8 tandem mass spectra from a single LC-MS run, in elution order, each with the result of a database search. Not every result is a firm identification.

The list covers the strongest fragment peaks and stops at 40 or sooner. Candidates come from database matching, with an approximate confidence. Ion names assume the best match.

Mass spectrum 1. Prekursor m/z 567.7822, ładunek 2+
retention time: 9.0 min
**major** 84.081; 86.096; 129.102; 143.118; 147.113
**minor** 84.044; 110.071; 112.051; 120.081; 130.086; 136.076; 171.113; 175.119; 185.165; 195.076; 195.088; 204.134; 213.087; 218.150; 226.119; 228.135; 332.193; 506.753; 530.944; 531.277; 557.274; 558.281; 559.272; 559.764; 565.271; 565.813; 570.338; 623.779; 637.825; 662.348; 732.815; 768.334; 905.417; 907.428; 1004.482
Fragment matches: 147.11 y1; 662.35 y6; 907.43 y8; 228.14 b2; 129.10 y1-H2O; 130.09 y1-NH3; 559.27 p-NH3 2+; 84.04 Q-NH3 immonium; 84.08 K-NH3 immonium; 86.10 L/I immonium
Leading candidate: INNMQSTAQK 90%
Intensity explained: 45%

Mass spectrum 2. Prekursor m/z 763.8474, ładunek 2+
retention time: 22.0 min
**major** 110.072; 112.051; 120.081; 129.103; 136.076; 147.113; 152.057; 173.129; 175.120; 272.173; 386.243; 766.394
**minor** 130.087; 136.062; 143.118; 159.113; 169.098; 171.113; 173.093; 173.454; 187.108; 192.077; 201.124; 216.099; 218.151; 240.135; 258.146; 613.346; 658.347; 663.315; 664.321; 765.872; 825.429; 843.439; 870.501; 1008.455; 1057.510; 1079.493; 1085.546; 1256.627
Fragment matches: 147.11 y1; 218.15 y2; 386.24 y4; 663.32 y12 2+; 129.10 y1-H2O; 130.09 y1-NH3; 201.12 y2-NH3; 240.14 int. PAA; 110.07 H immonium
Leading candidate: NSHDWDDSALPAAK 90%
Intensity explained: 31%

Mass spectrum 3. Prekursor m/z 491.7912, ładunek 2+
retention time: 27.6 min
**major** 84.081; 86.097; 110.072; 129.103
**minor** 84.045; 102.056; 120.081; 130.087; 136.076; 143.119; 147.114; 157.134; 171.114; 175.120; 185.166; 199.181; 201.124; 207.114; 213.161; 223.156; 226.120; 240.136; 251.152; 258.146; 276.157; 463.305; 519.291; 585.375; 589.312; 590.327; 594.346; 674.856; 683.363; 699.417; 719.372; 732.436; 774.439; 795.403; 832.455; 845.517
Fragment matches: 147.11 y1; 276.16 y2; 732.44 y6; 845.52 y7; 251.15 b2; 463.31 b4; 594.35 b5; 129.10 y1-H2O; 130.09 y1-NH3; 258.15 y2-H2O; 223.16 a2; 185.17 int. LV-CO; 213.16 int. LV; 84.05 E-H2O immonium; 84.08 K-NH3 immonium; 86.10 L/I immonium; 102.06 E immonium; 110.07 H immonium
Leading candidate: HLVLMLEK 99%
Intensity explained: 67%

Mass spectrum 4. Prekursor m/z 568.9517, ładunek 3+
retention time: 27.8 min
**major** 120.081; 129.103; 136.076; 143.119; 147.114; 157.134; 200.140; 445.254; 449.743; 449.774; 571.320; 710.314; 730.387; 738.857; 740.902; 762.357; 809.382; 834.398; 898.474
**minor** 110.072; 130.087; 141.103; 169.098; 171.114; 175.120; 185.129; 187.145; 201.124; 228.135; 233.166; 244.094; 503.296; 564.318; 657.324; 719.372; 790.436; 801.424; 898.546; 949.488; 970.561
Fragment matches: 175.12 y1; 801.42 y8; 898.47 y9; 449.74 y9 2+
Leading candidate: QAGGGAGPPNPSLNGSAPR 60%; or DVDM(+15.99)NGLRNLGDQLK picked at isotope +1 5%
The fragments do not clearly separate these candidates.

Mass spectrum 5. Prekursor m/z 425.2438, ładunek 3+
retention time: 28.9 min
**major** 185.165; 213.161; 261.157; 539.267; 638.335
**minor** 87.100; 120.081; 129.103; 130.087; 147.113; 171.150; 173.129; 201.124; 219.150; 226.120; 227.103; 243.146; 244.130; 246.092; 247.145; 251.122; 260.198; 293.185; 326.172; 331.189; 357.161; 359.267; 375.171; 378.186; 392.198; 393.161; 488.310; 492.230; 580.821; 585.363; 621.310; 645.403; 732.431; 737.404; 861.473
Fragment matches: 147.11 y1; 260.20 y2; 359.27 y3; 488.31 y4; 585.36 y5; 293.19 y5 2+; 732.43 y6; 861.47 y7; 580.82 y10 2+; 129.10 y1-H2O; 130.09 y1-NH3; 120.08 F immonium
Leading candidate: LGNKEFPEVLK 90%
Intensity explained: 17%

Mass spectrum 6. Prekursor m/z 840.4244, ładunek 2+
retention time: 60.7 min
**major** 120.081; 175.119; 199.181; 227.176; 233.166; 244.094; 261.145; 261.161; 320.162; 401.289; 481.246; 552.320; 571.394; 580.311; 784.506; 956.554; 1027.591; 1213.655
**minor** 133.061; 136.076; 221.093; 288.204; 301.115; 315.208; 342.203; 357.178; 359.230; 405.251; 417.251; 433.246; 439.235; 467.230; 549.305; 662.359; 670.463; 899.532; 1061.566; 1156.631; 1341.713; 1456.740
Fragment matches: 1061.57 y9; 120.08 F immonium
Leading candidate: FGNSGGVTEAVLQC(+57.02)LK 60%

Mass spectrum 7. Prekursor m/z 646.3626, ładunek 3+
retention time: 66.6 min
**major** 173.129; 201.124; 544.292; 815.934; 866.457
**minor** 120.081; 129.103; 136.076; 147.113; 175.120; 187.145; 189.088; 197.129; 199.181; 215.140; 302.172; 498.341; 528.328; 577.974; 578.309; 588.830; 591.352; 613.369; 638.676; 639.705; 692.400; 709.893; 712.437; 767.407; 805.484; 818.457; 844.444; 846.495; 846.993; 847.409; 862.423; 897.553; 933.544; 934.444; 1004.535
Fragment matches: 147.11 y1; 197.13 y3 2+; 591.35 y5; 692.40 y6; 805.48 y7; 933.54 y8; 818.46 y15 2+; 189.09 b2; 302.17 b3; 1004.54 b10; 129.10 y1-H2O; 120.08 F immonium
Leading candidate: TSIFDAKAGIQLTPTFVK 90%
Intensity explained: 17%

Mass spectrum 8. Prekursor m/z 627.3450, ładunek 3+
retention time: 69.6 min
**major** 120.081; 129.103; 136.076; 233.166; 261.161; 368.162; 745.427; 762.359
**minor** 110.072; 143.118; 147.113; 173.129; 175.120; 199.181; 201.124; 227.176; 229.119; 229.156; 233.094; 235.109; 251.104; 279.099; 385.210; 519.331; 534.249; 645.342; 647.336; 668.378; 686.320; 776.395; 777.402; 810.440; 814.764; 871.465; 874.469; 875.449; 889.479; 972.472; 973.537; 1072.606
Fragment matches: 147.11 y1; 519.33 y4; 745.43 y6; 874.47 y7; 973.54 y8; 1072.61 y9; 810.44 y14 2+; 261.16 b2; 129.10 y1-H2O; 889.48 b8-H2O; 233.17 a2; 201.12 int. DL-CO; 229.12 int. DL; 251.10 int. YD-CO; 279.10 int. YD; 385.21 int. DLGV; 120.08 F immonium; 136.08 Y immonium
Leading candidate: FLYDLGVVVEPEPFKK 90%
Intensity explained: 64%

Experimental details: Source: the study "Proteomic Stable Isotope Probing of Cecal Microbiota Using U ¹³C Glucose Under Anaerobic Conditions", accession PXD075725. Conditions of this sample: organism: mouse cecal microbiota; treatment: 100% U-13C glucose labelling; medium: deoxygenated M9 medium with 0.3 g/L sodium thioglycolate; setting: anaerobic incubation. The proteins were cleaved with trypsin. The instrument was Orbitrap Fusion Lumos, and the fragmentation method was HCD.